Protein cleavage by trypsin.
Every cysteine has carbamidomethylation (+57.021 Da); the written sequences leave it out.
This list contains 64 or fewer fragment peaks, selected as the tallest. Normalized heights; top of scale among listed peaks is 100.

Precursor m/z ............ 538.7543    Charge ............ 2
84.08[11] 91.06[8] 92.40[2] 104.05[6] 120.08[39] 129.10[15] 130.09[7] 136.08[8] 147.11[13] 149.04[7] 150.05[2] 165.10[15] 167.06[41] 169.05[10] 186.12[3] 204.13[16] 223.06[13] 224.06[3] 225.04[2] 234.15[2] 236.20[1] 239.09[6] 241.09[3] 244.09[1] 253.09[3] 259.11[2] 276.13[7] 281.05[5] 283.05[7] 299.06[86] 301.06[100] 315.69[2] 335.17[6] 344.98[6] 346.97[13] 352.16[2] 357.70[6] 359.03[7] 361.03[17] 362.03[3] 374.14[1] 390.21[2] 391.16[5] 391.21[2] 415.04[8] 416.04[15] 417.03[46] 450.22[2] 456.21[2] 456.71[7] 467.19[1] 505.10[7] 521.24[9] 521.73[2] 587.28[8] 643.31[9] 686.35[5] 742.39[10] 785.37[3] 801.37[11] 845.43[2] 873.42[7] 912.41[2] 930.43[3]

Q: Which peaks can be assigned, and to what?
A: y1 at 147.11 | y2 at 234.15 | y4 at 450.22 | y5 at 587.28 | y6 at 686.35 | y7 at 801.37 | b2 at 276.13 | b3 at 391.16 | y1-H2O at 129.10 | y1-NH3 at 130.09 | y8-NH3 at 912.41 | y8-H2O 2+ at 456.21 | y8-NH3 2+ at 456.71 | b2-NH3 at 259.11 | b3-NH3 at 374.14 | imm. K-NH3 at 84.08 | imm. F at 120.08

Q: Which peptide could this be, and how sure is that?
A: FQDVHDTSK
Est. probability: 99%
Competing matches: nothing close

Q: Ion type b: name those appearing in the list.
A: b2 and b3.